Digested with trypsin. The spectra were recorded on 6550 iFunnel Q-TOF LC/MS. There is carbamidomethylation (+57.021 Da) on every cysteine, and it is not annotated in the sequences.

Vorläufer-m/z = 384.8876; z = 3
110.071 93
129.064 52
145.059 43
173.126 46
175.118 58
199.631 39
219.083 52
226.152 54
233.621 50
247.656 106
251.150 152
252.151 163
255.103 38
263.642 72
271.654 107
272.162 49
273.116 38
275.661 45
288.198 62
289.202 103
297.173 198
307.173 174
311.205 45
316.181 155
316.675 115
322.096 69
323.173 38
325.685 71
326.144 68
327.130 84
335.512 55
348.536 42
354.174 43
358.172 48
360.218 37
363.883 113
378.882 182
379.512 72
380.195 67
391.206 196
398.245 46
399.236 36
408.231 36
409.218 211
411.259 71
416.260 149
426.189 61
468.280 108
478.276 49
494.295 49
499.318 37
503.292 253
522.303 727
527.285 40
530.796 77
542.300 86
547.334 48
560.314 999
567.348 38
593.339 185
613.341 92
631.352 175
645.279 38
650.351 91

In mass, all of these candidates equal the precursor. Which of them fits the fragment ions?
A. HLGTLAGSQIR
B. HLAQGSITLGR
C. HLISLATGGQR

A, namely HLGTLAGSQIR. Matched b and y ions per candidate: 14 for A, 2 for B and 2 for C.

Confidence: 0.99
Ion assignments: 110.071: H immonium, 129.064: int(AG), 145.059: int(GS), 175.118: y1, 251.150: b2, 252.151: y4 2+, 271.654: y5-H2O 2+, 272.162: int(LGT), 273.116: int(GSQ), 288.198: y2, 297.173: b6 2+, 307.173: y6-H2O 2+, 316.181: y6 2+, 316.675: b7-H2O 2+, 325.685: b7 2+, 378.882: precursor-H2O 3+, 391.206: b4-H2O, 399.236: y3-NH3, 409.218: b4, 416.260: y3, 503.292: y4, 522.303: b5, 542.300: y5-H2O, 560.314: y5, 593.339: b6, 613.341: y6-H2O, 631.352: y6